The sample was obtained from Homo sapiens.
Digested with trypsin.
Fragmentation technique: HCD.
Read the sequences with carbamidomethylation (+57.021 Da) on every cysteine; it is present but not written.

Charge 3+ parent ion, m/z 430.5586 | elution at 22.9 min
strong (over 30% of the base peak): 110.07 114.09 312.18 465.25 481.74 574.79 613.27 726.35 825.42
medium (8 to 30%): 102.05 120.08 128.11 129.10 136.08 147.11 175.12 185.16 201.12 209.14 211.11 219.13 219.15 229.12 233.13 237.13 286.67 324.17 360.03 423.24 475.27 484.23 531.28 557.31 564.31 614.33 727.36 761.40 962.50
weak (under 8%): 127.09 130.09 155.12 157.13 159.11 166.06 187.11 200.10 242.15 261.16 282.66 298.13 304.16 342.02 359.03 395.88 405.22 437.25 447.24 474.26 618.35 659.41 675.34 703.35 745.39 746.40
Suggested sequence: [Acetyl]-VSVHVIEGDHR (prob. 99%)
Mods: acetylation on the N-terminus
Molecular formula: C55H88N18O18
Calculated mass: 1288.6524 Da
Share of listed intensity explained: 69%
Bond coverage: 9 of 10
Source protein: Fatty acid synthase (FASN, P49327)
Organism: Homo sapiens
Observed mass: 1288.654 Da
Residues whose order the peaks leave open: G8-D9
Assignments: 102.05 = immonium E, 110.07 = immonium H, 114.09 = a1, 159.11 = int SV-CO, 175.12 = y1, 187.11 = int SV, 201.12 = a2, 209.14 = int VH-CO, 211.11 = b2-H2O, 229.12 = b2, 233.13 = b4(2+), 237.13 = int VH, 282.66 = b5(2+), 298.13 = y5-H2O(2+), 312.18 = y2, 324.17 = int SVH, 423.24 = int SVHV, 447.24 = b4-H2O, 465.25 = b4, 481.74 = y8(2+), 484.23 = y4, 531.28 = y9(2+), 564.31 = b5, 574.79 = y10(2+), 613.27 = y5, 726.35 = y6, 825.42 = y7